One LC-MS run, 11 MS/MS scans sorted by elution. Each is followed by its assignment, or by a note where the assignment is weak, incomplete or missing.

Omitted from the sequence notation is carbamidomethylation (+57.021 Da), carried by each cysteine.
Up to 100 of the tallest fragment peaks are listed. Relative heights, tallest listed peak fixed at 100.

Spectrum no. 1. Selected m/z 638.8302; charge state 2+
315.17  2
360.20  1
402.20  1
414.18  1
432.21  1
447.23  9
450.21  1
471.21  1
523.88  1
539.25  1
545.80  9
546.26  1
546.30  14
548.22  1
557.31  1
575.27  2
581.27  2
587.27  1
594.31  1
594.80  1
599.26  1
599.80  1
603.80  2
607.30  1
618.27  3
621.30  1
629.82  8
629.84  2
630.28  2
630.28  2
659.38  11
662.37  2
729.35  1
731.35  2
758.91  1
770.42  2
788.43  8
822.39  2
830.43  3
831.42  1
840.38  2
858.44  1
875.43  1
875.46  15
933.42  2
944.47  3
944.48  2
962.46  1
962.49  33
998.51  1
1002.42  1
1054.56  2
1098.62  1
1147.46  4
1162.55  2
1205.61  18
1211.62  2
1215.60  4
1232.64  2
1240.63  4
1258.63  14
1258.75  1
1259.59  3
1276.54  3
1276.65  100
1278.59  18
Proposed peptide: AN(+0.98)KSSELVSANR (prob. 98%)
Ion assignments: y3 = 360.20, y4 = 447.23, y5 = 546.30, y6 = 659.38, y7 = 788.43, y8 = 875.46, y9 = 962.49, y10^2 = 545.80, y11 = 1205.61, b3 = 315.17, b4 = 402.20, b6 = 618.27, b7 = 731.35, b8 = 830.43, y7-18 = 770.42, y8-17 = 858.44, y9-18 = 944.48, y11-18^2 = 594.31, y11-17^2 = 594.80, precursor-18^2 = 629.82, precursor = 1276.65, int KSSE = 432.21

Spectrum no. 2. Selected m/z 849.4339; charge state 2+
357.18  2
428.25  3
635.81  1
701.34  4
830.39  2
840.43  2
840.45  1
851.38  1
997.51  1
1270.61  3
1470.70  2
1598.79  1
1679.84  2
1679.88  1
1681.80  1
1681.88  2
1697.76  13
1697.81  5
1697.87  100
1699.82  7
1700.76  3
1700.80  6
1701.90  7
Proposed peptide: VKAEPETLEPAQEEK (prob. 90%)
Ion assignments: y6 = 701.34, y7 = 830.39, y11 = 1270.61, y11^2 = 635.81, y13 = 1470.70, y14 = 1598.79, b4 = 428.25, b9 = 997.51, precursor-18^2 = 840.43

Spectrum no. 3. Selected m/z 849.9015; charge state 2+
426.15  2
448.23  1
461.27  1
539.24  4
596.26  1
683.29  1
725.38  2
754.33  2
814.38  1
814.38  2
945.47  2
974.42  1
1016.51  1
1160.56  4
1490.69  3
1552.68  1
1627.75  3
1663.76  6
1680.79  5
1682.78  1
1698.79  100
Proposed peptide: AHGCIGSAGYTYSQVK (prob. 99%)
Ion assignments: y4 = 461.27, y6 = 725.38, y8 = 945.47, y9 = 1016.51, y11 = 1160.56, y14 = 1490.69, y15 = 1627.75, y15^2 = 814.38, b4 = 426.15, b5 = 539.24, b6 = 596.26, b7 = 683.29, b8 = 754.33, b10 = 974.42, b15 = 1552.68, precursor = 1698.79

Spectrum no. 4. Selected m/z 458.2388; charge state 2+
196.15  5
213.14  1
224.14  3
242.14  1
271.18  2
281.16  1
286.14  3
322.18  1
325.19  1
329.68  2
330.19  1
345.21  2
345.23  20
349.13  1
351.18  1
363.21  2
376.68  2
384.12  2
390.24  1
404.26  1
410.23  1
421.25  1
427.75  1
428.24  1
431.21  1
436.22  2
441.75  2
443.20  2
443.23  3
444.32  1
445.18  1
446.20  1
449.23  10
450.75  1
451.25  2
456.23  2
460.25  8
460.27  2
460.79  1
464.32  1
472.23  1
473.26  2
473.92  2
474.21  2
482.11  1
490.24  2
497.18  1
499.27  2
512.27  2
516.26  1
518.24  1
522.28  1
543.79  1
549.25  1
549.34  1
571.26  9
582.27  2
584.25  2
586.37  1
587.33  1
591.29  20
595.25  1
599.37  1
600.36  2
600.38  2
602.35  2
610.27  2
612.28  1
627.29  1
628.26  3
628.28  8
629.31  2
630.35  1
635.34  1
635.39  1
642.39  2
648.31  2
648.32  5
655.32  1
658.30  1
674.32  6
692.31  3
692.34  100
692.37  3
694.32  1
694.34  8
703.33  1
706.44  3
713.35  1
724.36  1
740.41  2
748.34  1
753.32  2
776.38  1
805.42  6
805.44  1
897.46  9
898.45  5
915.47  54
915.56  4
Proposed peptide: no peptide assigned

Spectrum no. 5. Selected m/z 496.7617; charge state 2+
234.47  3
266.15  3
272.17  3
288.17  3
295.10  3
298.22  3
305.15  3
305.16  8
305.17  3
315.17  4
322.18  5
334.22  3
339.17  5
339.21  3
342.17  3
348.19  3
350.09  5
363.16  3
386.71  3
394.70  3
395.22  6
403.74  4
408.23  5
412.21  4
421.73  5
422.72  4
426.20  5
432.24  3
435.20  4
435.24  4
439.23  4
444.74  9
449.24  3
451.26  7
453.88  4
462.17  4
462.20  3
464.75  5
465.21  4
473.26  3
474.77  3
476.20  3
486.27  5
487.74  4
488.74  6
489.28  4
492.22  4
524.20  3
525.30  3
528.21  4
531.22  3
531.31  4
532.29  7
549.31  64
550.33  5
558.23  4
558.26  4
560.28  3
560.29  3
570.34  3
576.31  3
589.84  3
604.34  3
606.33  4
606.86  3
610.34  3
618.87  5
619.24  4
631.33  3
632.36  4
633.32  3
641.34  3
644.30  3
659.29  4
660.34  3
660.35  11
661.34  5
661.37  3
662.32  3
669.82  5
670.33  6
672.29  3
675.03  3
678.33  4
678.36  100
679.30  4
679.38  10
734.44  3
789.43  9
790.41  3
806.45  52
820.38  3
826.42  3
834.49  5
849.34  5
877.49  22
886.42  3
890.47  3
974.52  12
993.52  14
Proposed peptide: DAKENIFR (prob. 99%)
Ion assignments: y2 = 322.18, y4 = 549.31, y5 = 678.36, y6 = 806.45, y7 = 877.49, b3 = 315.17, b5 = 558.26, y2-17 = 305.16, y4-18 = 531.31, y4-17 = 532.29, y5-18 = 660.35, y5-17 = 661.34, y6-17 = 789.43, y6-17^2 = 395.22, b4-18 = 426.20

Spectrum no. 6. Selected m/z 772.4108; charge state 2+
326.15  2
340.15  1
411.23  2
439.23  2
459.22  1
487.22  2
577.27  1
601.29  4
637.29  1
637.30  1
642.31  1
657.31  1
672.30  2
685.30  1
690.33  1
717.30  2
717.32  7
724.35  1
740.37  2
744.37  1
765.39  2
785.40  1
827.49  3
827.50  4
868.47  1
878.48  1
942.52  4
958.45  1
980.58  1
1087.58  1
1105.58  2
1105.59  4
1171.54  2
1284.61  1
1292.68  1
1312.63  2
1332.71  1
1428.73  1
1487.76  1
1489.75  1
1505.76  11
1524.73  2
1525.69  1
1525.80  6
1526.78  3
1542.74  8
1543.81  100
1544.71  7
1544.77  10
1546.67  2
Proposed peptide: QT(-18.01)NIYDGPATQLIK (prob. 40%)
Ion assignments: y8 = 827.50, y9 = 942.52, y10 = 1105.59, y12 = 1332.71, b3 = 326.15, b4 = 439.23, b6 = 717.32, b11 = 1171.54, b12 = 1284.61, y10-18 = 1087.58, precursor = 1543.81

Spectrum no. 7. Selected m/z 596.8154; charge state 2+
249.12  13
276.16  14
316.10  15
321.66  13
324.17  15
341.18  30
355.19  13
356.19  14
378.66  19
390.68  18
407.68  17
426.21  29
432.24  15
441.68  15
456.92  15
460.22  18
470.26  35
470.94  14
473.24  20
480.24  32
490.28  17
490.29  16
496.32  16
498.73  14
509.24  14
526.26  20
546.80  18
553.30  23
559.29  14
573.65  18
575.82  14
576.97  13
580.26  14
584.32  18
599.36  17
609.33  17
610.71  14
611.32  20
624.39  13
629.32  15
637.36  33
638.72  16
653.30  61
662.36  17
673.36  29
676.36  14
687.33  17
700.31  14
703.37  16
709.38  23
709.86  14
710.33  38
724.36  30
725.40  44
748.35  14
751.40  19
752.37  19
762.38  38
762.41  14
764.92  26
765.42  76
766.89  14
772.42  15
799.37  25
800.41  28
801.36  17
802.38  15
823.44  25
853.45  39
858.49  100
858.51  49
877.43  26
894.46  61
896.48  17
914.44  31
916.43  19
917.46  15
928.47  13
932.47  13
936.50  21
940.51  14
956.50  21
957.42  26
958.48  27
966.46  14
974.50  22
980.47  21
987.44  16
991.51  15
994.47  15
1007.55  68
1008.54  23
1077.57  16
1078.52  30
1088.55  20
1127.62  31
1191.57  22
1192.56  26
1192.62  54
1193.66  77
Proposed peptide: NALQ(+0.98)QFLTEK (prob. 85%)
Ion assignments: y2 = 276.16, y4 = 490.29, y5 = 637.36, y6 = 765.42, y7 = 894.46, y8 = 1007.55, y7-17 = 877.43

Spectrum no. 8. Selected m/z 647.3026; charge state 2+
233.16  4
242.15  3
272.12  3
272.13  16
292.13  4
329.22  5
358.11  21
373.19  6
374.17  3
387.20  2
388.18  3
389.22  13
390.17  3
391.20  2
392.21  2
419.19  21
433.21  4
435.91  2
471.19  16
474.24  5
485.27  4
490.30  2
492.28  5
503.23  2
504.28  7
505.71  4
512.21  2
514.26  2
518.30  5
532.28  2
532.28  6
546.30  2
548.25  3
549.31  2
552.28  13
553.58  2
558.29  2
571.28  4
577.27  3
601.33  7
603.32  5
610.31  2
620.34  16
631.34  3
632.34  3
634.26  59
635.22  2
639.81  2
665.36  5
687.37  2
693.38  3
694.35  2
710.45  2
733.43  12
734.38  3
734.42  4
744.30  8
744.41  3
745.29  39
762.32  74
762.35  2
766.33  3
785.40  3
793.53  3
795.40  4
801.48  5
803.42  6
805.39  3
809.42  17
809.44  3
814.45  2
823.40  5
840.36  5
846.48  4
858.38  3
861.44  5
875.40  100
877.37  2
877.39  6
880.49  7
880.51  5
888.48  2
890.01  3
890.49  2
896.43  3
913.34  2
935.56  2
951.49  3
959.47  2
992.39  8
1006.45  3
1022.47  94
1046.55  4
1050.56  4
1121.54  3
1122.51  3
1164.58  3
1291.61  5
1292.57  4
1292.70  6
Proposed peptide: unassigned

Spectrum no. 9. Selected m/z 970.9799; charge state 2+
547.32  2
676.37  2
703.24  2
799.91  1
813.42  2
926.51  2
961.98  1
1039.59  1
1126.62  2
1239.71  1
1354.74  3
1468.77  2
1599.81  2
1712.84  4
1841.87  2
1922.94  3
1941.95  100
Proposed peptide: IDDED(-18.01)DISLQRLDRQK (prob. 10%); IDDEDDIS(-18.01)LQRLDRQK (prob. 10%); IDD(-18.01)EDDISLQRLDRQK (prob. 5%)
Ion assignments (top candidate): y12 = 1468.77, y14 = 1712.84, y7-17 = 926.51, y8-17 = 1039.59, y9-17 = 1126.62, y10-17 = 1239.71, y11-17 = 1354.74, precursor-18^2 = 961.98

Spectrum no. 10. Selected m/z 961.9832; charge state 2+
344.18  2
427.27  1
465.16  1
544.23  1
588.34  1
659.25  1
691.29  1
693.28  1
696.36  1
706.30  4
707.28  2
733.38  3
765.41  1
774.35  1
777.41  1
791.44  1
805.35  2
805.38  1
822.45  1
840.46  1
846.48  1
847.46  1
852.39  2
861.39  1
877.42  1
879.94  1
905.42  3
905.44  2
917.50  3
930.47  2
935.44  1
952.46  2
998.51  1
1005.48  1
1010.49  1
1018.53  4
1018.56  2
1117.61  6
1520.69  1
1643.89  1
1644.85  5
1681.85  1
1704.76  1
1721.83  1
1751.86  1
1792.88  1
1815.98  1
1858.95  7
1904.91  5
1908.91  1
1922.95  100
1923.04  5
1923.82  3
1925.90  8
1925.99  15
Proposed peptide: IEGDQ(+0.98)YVVTAINETLEK (prob. 85%)
Ion assignments: y6 = 733.38, y8 = 917.50, y9 = 1018.53, y10 = 1117.61, y16^2 = 905.44, b5 = 544.23, b6 = 707.28, b8 = 905.42, y16-17 = 1792.88, precursor = 1922.95

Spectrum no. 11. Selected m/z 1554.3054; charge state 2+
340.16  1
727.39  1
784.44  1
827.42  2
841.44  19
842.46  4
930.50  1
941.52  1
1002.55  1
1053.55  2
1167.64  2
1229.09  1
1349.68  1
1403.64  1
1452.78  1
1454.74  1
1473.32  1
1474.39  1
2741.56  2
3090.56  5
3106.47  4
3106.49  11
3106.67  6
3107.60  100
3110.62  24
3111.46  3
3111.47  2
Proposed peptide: AIIN(+0.98)SNLGFAPSNNGENIILNVPPLTEER (prob. 15%); AIINSN(+0.98)LGFAPSNNGENIILNVPPLTEER (prob. 15%); AIINSNLGFAPSNNGENIILNVPPLTEER via the M+1 peak (prob. 10%); AIINSNLGFAPSNN(+0.98)GENIILNVPPLTEER (prob. 5%)
Ion assignments (top candidate): y7 = 841.44, y10 = 1167.64, y19^2 = 1053.55, b7 = 727.39, b8 = 784.44, precursor = 3107.60

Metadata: Sample organism: Chryseobacterium nematophagum. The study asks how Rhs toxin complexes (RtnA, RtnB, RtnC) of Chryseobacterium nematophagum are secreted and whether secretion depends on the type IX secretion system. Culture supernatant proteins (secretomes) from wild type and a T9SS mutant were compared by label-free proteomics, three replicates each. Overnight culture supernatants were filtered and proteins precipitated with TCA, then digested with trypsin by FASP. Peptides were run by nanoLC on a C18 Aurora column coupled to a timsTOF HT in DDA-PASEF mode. Recorded for this sample: material: culture supernatant (secreted proteins); time: overnight culture; extract: TCA precipitation. Digestion: trypsin. Source instrument: timsTOF HT.